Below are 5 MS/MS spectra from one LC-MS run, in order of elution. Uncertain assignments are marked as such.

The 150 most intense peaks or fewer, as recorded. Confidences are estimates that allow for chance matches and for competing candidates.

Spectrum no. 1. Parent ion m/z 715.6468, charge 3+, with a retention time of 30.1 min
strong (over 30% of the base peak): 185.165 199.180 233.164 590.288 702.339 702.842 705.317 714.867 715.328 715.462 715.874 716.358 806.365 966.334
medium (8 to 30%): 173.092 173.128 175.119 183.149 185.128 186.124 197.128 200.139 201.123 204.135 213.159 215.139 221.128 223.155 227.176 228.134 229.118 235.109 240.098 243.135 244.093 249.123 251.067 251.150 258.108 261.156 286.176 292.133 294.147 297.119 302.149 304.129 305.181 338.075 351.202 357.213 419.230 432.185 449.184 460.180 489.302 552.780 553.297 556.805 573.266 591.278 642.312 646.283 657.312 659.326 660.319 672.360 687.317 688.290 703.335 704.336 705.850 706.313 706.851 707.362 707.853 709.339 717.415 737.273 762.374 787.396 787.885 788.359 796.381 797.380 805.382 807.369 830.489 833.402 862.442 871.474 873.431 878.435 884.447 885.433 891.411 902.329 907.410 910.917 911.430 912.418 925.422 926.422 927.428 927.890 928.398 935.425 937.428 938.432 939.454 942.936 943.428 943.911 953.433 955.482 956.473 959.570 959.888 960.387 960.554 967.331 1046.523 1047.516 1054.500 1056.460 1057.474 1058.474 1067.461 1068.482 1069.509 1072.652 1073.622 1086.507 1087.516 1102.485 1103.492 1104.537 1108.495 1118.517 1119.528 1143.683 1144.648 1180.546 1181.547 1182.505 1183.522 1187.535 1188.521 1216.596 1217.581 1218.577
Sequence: IIPGFM(+15.99)C(+57.02)QGGDFTN(+0.98)GNGTGGK (confidence 80%) / IIPGFM(+15.99)C(+57.02)QGGDFTNGN(+0.98)GTGGK (confidence 5%)
Neutral mass: 2143.919 Da
Marked peaks, taking the likeliest candidate:
173.092 → y_4-NH3²⁺
186.124 → y_2-H2O
199.180 → a_2
204.135 → y_2
227.176 → b_2
261.156 → y_3
302.149 → internal PGF
419.230 → y_5
449.184 → internal PGFM(+15.99)
573.266 → y_7-NH3
590.288 → y_7
688.290 → y_8-NH3
705.317 → y_8
737.273 → internal PGFM(+15.99)C(+57.02)Q
788.359 → y_9-H2O
806.365 → y_9
807.369 → y_9 M+1
927.890 → y_19-CH4SO²⁺
928.398 → y_19-CH4SO²⁺ M+1
935.425 → y_10-H2O
953.433 → y_10
956.473 → b_9-CH4SO
959.888 → y_19²⁺
960.387 → y_19²⁺ M+1
1182.505 → y_13

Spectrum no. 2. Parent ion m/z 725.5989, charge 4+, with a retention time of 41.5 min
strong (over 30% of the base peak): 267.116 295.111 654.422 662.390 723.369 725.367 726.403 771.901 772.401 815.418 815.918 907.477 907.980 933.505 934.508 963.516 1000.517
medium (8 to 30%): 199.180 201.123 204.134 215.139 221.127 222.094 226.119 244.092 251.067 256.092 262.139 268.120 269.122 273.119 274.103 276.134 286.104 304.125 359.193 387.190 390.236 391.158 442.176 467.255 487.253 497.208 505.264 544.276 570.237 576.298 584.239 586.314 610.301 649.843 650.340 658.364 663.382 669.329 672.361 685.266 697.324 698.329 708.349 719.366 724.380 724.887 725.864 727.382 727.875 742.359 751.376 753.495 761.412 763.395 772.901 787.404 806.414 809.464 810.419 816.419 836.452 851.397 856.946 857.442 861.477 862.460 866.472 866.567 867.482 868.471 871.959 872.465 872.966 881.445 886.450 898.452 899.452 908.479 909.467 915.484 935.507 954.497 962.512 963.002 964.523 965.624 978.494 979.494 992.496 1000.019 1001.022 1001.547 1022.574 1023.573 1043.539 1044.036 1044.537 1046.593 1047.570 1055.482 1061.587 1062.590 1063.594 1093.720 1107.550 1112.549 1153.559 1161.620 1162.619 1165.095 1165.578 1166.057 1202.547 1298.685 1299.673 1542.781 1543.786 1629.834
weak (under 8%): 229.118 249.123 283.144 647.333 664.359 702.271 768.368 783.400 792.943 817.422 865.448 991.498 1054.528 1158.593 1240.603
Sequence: MYFQDQSGQAISPFHDIPLFADKDK at M+1 (confidence 95%)
Modifications: none
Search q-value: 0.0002
Neutral mass: 2898.366 Da (M+1 peak)
Marked peaks:
201.123 → internal IS
229.118 → internal DI
244.092 → internal QD
262.139 → y_2
267.116 → a_2
268.120 → a_2 M+1
273.119 → internal QSG
276.134 → internal FQ
295.111 → b_2
390.236 → y_3
391.158 → internal FQD
442.176 → b_3
467.255 → y_8²⁺
487.253 → y_4-H2O
505.264 → y_4
544.276 → internal PLFAD
570.237 → b_4
576.298 → y_5
610.301 → internal PFHDI
649.843 → y_11²⁺
650.340 → y_11²⁺ M+1
685.266 → b_5
723.369 → y_6
763.395 → y_13-NH3²⁺
771.901 → y_13²⁺
772.401 → y_13²⁺ M+1
772.901 → y_13²⁺ M+2
806.414 → y_14-H2O²⁺
815.418 → y_14²⁺
815.918 → y_14²⁺ M+1
816.419 → y_14²⁺ M+2
836.452 → y_7
871.959 → y_15²⁺
872.465 → y_15²⁺ M+1
872.966 → y_15²⁺ M+2
907.477 → y_16²⁺
907.980 → y_16²⁺ M+1
908.479 → y_16²⁺ M+2
915.484 → y_8-H2O
933.505 → y_8
934.508 → y_8 M+1
935.507 → y_8 M+2
962.512 → y_17-H2O²⁺
991.498 → y_18-NH3²⁺
1000.019 → y_18²⁺
1000.517 → y_18²⁺ M+1
1001.022 → y_18²⁺ M+2
1043.539 → y_19²⁺
1044.036 → y_19²⁺ M+1
1044.537 → y_19²⁺ M+2
1046.593 → y_9
1107.550 → y_20²⁺
1161.620 → y_10
1162.619 → y_10 M+1
1165.095 → y_21²⁺
1298.685 → y_11
1542.781 → y_13
1543.786 → y_13 M+1
1629.834 → y_14

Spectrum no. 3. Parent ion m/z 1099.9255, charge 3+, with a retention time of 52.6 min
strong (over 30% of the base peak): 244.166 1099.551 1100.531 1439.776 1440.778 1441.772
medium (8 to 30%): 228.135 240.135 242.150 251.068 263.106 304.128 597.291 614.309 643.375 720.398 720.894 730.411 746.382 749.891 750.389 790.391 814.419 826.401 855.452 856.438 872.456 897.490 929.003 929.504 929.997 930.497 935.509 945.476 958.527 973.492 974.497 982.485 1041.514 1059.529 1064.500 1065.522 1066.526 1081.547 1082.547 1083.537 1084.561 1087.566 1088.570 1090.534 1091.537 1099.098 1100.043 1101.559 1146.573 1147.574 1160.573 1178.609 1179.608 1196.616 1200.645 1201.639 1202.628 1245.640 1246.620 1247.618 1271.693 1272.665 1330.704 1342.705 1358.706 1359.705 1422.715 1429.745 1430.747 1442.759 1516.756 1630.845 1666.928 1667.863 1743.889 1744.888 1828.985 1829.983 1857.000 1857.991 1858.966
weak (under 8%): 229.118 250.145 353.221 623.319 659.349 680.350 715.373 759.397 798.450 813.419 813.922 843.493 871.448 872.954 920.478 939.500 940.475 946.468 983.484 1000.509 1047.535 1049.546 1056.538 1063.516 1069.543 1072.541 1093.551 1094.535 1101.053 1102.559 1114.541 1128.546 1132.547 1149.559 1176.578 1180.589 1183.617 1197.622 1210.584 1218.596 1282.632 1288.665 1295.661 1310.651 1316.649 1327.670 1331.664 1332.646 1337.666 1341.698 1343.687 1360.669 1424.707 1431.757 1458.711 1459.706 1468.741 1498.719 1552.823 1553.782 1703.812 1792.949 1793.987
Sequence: LREGTQLM(+15.99)NSVLASLNLPAAIEDLSGQTIPK at M+2 (confidence 99%)
Modifications: oxidation on M8
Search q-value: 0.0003
Neutral mass: 3296.755 Da (M+2 peak)
Marked peaks:
228.135 → internal LN
229.118 → internal DL
240.135 → internal PAA
242.150 → internal QL
244.166 → y_2
353.221 → internal LPAA
597.291 → internal PAAIED
614.309 → b_11-H2O²⁺
623.319 → b_11²⁺
643.375 → y_6
715.373 → b_13²⁺
720.398 → y_14²⁺
720.894 → y_14²⁺ M+1
730.411 → y_7
749.891 → b_14-H2O²⁺
750.389 → b_14-NH3²⁺
798.450 → b_7
843.493 → y_8
872.456 → b_16²⁺
872.954 → b_16²⁺ M+1
920.478 → b_17-NH3²⁺
929.003 → b_17²⁺
929.504 → b_17²⁺ M+1
945.476 → b_8
958.527 → y_9
1041.514 → b_9-H2O
1059.529 → b_9
1069.543 → y_10-H2O
1087.566 → y_10
1088.570 → y_10 M+1
1128.546 → b_10-H2O
1146.573 → b_10
1147.574 → b_10 M+1
1183.617 → y_11-NH3
1200.645 → y_11
1201.639 → y_11 M+1
1245.640 → b_11
1271.693 → y_12
1341.698 → b_12-NH3
1342.705 → y_13
1358.706 → b_12
1359.705 → b_12 M+1
1429.745 → b_13
1430.747 → b_13 M+1
1431.757 → b_13 M+2
1439.776 → y_14
1440.778 → y_14 M+1
1441.772 → y_14 M+2
1516.756 → b_14
1666.928 → y_16
1743.889 → b_16
1744.888 → b_16 M+1
1857.000 → b_17
1857.991 → b_17 M+1

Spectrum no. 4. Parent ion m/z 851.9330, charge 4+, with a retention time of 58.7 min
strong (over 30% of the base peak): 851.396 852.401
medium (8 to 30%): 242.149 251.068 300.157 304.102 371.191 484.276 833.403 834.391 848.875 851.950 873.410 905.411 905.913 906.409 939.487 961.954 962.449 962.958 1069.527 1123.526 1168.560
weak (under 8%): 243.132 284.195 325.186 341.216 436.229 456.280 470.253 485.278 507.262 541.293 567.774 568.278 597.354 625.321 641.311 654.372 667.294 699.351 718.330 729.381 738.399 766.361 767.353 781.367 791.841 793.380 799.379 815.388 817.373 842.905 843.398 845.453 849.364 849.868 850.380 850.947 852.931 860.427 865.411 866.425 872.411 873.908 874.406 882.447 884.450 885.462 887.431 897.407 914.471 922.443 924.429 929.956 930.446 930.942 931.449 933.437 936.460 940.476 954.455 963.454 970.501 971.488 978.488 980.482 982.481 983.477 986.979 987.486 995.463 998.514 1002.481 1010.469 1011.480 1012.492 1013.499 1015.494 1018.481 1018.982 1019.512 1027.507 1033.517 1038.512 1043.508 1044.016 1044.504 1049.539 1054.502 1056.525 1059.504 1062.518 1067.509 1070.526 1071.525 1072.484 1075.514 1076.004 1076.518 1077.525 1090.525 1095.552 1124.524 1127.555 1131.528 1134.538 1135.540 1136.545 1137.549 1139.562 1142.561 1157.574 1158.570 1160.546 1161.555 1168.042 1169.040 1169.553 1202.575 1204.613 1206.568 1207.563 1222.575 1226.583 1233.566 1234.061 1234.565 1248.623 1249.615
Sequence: ADIALIGLAVMGQNLILNM(+15.99)NDHGFVVC(+57.02)AFNR at M+2 (confidence 95%)
Modifications: oxidation on M19 and carbamidomethylation on C27
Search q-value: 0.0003
Neutral mass: 3403.703 Da (M+2 peak)
Marked peaks:
242.149 → internal GLA
284.195 → internal LIG
300.157 → b_3
341.216 → internal NLI
371.191 → b_4
436.229 → y_3
456.280 → a_5
484.276 → b_5
485.278 → b_5 M+1
507.262 → y_4
597.354 → b_6
654.372 → b_7
667.294 → y_5
718.330 → y_12²⁺
766.361 → y_6
791.841 → y_13²⁺
848.875 → y_14²⁺
873.410 → y_15-CH4SO²⁺
873.908 → y_15-CH4SO²⁺ M+1
874.406 → y_15-CH4SO²⁺ M+2
905.411 → y_15²⁺
905.913 → y_15²⁺ M+1
906.409 → y_15²⁺ M+2
929.956 → y_16-CH4SO²⁺
961.954 → y_16²⁺
962.449 → y_16²⁺ M+1
962.958 → y_16²⁺ M+2
963.454 → y_16²⁺ M+3
995.463 → y_8-NH3
1012.492 → y_8
1013.499 → y_8 M+1
1018.481 → y_17²⁺
1018.982 → y_17²⁺ M+1
1043.508 → y_18-CH4SO²⁺
1044.016 → y_18-CH4SO²⁺ M+1
1069.527 → y_9
1070.526 → y_9 M+1
1071.525 → y_9 M+2
1075.514 → y_18²⁺
1139.562 → y_19²⁺
1168.042 → y_20²⁺
1206.568 → y_10
1207.563 → y_10 M+1
1233.566 → y_21²⁺
1234.061 → y_21²⁺ M+1
1234.565 → y_21²⁺ M+2

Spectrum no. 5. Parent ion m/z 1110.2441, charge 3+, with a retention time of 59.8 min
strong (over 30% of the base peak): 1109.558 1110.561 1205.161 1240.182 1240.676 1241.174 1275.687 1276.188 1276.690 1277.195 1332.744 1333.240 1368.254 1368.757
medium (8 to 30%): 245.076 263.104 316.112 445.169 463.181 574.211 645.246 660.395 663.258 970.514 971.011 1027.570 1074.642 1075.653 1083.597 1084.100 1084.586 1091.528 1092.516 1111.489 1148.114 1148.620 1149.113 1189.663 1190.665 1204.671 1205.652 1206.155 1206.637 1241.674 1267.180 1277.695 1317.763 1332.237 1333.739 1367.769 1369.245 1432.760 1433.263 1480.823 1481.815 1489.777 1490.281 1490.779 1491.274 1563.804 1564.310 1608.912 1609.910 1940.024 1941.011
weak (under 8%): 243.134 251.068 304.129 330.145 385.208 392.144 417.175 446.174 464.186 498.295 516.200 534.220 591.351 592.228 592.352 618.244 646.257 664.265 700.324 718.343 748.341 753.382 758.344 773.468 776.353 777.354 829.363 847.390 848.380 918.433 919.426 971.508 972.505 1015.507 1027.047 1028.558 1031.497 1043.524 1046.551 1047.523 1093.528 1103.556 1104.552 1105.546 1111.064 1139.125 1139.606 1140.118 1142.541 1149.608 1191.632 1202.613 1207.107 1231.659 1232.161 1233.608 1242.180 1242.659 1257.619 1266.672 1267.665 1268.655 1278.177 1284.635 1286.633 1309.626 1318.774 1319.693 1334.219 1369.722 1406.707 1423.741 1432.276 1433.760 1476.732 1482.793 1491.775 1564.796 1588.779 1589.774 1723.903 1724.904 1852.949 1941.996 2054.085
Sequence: EAFDEAIAALELLSEDKYKDSTLIMQLLR at M+3 (confidence 99%)
Modifications: none
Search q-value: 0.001
Neutral mass: 3327.710 Da (M+3 peak)
Marked peaks:
243.134 → internal LE
245.076 → internal DE
263.104 → internal FD
316.112 → internal DEA
330.145 → b_3-H2O
385.208 → internal EAIA
392.144 → internal FDE
445.169 → b_4-H2O
446.174 → b_4-H2O M+1
463.181 → b_4
464.186 → b_4 M+1
574.211 → b_5-H2O
592.228 → b_5
645.246 → b_6-H2O
660.395 → y_5
663.258 → b_6
664.265 → b_6 M+1
758.344 → b_7-H2O
773.468 → y_6
776.353 → b_7
777.354 → b_7 M+1
829.363 → b_8-H2O
847.390 → b_8
918.433 → b_9
970.514 → y_16²⁺
971.011 → y_16²⁺ M+1
971.508 → y_16²⁺ M+2
1027.047 → y_17²⁺
1031.497 → b_10
1074.642 → y_9
1075.653 → y_9 M+1
1083.597 → y_18²⁺
1084.100 → y_18²⁺ M+1
1103.556 → p-NH3³⁺
1139.125 → y_19-H2O²⁺
1139.606 → y_19-NH3²⁺
1142.541 → b_11-H2O
1148.114 → y_19²⁺
1148.620 → y_19²⁺ M+1
1149.113 → y_19²⁺ M+2
1149.608 → y_19²⁺ M+3
1189.663 → y_10
1190.665 → y_10 M+1
1204.671 → y_20²⁺
1231.659 → y_21-NH3²⁺
1232.161 → y_21-NH3²⁺ M+1
1240.182 → y_21²⁺
1240.676 → y_21²⁺ M+1
1241.174 → y_21²⁺ M+2
1241.674 → y_21²⁺ M+3
1266.672 → y_22-H2O²⁺
1267.180 → y_22-NH3²⁺
1275.687 → y_22²⁺
1276.188 → y_22²⁺ M+1
1276.690 → y_22²⁺ M+2
1277.195 → y_22²⁺ M+3
1317.763 → y_11
1318.774 → y_11 M+1
1332.237 → y_23²⁺
1332.744 → y_23²⁺ M+1
1333.240 → y_23²⁺ M+2
1333.739 → y_23²⁺ M+3
1367.769 → y_24²⁺
1423.741 → y_25-NH3²⁺
1432.276 → y_25²⁺
1480.823 → y_12
1481.815 → y_12 M+1
1489.777 → y_26²⁺
1490.281 → y_26²⁺ M+1
1490.779 → y_26²⁺ M+2
1491.274 → y_26²⁺ M+3
1608.912 → y_13
1609.910 → y_13 M+1
1852.949 → y_15
1940.024 → y_16
1941.011 → y_16 M+1

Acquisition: Species of origin: Pocillopora acuta. Protease for the digest: trypsin. The fragmentation method was HCD, and the measurements were made on Q Exactive HF.